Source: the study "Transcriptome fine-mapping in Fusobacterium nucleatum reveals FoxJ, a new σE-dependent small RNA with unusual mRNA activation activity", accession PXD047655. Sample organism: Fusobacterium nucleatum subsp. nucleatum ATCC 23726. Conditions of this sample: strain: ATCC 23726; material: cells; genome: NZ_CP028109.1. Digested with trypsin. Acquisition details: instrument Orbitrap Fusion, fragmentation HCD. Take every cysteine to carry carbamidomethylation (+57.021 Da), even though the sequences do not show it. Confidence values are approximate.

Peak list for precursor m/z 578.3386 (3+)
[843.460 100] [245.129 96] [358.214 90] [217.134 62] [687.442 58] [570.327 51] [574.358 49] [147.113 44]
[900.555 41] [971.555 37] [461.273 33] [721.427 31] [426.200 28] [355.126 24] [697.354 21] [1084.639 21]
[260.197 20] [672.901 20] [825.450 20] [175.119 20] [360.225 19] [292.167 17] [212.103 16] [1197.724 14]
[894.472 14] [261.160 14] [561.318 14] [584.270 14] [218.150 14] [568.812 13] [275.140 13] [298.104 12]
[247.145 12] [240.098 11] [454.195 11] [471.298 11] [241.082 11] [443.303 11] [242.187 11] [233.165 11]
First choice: YKPFLIKPNKDELK
How sure: 0.99
Calculated mass: 1731.9923 Da | From protein: 1-phosphofructokinase (pfkB, D5RB97) | Species: Fusobacterium nucleatum | Precursor neutral mass: 1731.994 Da
Annotated peaks: 843.460: y7+ | 358.214: int. PFL | 147.113: y1+ | 971.555: y8+ | 721.427: y12++ | 697.354: int. PNKDEL | 1084.639: y9+ | 260.197: y2+ | 825.450: y7-H2O+ | 292.167: b2+ | 1197.724: y10+ | 584.270: int. PNKDE | 275.140: b2-NH3+ | 471.298: int. PFLI | 242.187: y2-H2O+
Likely interfering peptide: QEGGVILTGGVK/2 at m/z 579.33, with 360.225: y4+ | 461.273: y5+ | 574.358: y6+ | 687.442: y7+ | 900.555: y10+